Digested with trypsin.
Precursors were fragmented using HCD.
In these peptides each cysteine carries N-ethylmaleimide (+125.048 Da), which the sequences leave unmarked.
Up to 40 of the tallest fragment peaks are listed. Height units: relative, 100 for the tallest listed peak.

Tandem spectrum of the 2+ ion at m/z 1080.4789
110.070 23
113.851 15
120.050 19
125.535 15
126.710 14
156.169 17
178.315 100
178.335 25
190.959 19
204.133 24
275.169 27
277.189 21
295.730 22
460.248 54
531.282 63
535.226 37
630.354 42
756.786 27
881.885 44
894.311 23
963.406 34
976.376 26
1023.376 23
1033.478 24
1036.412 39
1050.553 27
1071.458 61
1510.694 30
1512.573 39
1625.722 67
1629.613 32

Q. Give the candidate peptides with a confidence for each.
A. AYYHDEDESSFSVVAGGAAGK 0.99

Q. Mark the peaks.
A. 204.133 (y2), 275.169 (y3), 460.248 (y6), 531.282 (y7), 630.354 (y8), 1050.553 (y12), 1510.694 (y16), 1625.722 (y17), 881.885 (y18++), 535.226 (b4), 894.311 (b7), 1023.376 (b8), 1512.573 (b13-H2O), 756.786 (b13-H2O++), 1071.458 (precursor-H2O++), 110.070 (H immonium)

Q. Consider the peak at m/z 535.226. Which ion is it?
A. The peak at m/z 535.226 belongs to b4, i.e. the first 4 residues (AYYH), charge 1+.

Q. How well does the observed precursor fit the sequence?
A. The error is -0.5 ppm, given a calculated m/z of 1080.4794.

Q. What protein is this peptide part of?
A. Eukaryotic translation initiation factor 3 subunit D (Rt10032_c18g6090, A0A511KNX1, Rhodotorula toruloides), residues 96 to 116 (other genes whose proteins hold it: 2).